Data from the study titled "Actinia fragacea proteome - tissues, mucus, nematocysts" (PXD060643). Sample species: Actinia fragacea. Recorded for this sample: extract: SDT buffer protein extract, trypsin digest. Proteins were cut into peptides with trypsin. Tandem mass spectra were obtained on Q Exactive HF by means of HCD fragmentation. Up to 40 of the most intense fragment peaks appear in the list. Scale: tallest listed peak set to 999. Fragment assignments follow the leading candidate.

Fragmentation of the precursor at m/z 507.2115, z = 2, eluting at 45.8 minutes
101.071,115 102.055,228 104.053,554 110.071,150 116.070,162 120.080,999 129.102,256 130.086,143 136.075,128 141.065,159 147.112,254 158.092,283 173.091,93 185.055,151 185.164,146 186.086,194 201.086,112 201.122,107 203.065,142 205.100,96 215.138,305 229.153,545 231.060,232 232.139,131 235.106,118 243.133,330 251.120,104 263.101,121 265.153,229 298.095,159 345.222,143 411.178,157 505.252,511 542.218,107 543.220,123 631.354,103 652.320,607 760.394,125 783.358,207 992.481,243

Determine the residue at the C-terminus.
R = arginine.

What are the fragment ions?
- y2 +GR, 232.14
- y3 +I, 345.22
- y4 +C(+57.02), 505.25
- y5 +F, 652.32
- y6 +M, 783.36
- b2 +DD, 231.06
- y1-17, 158.09
- a2, 203.07
- imm M, 104.05
- imm F, 120.08

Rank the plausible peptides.
DDMFC(+57.02)IGR
Match probability: 0.99

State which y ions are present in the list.
y2, y3, y4, y5 and y6.

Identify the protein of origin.
Deleted in malignant brain tumors 1 protein-like (LOC116299620, A0A6P8IDD0, Actinia tenebrosa), residues 718 to 725.

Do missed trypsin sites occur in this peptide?
None were missed.

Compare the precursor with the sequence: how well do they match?
The calculated m/z is 507.2126, so the error is -2.2 ppm.